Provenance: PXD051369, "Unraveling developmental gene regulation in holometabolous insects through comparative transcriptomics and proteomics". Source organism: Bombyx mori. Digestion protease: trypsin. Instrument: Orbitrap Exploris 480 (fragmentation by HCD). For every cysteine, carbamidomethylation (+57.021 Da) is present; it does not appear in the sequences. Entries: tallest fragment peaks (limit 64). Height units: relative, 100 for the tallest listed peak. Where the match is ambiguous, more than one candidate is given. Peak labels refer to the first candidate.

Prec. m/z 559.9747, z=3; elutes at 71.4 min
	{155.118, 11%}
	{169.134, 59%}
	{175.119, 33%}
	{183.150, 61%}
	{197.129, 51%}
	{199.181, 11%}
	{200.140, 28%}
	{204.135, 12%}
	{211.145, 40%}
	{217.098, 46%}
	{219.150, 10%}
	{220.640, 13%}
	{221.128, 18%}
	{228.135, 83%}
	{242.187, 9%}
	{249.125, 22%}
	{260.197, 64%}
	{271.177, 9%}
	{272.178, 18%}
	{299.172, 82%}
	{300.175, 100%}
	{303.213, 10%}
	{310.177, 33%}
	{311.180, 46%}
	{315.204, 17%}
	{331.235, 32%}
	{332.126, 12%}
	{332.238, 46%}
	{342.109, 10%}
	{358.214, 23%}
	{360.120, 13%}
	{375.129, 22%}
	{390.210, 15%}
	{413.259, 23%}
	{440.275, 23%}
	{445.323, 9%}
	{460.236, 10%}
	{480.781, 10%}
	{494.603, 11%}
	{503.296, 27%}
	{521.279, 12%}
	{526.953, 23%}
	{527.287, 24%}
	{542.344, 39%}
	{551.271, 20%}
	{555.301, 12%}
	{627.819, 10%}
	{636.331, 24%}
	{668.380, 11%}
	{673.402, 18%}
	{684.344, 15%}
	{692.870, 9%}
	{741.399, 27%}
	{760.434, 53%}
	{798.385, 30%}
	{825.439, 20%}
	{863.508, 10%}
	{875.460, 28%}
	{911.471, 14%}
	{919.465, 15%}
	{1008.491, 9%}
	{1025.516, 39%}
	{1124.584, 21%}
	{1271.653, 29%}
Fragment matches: y1 +R = 175.119; y2 +K = 303.213; y3 +H = 440.275; y3 2+ = 220.640; y4 +D = 555.301; y5 +E = 684.344; y6 +N = 798.385; y7 +L = 911.471; y8 +N = 1025.516; y9 +V = 1124.584; y10 +F = 1271.653; y10 2+ = 636.331; y11 2+ +I = 692.870; y12 2+ +P = 741.399; y12 3+ = 494.603; y13 3+ +P = 526.953; b2 +VP = 197.129; y8-NH3 = 1008.491; y10-NH3 2+ = 627.819; b8-NH3 = 863.508; a2 = 169.134; internal PIF = 358.214; internal PPIFVN = 668.380; y13 3+ iso1 = 527.287
Peptide call: VPPIFVNLNEDHKR
Probability correct: 99%
Modified residues: none; Theoretical neutral mass: 1676.8998 Da; Mass error: +1.4 ppm; Share of listed intensity explained: 32%; Cleavages seen: 13 of 13; From protein: NAD(P)-binding domain-containing protein (A0A8R2R8H8); Position in protein: 119-132; Species: Bombyx mori; Measured neutral mass: 1676.902 Da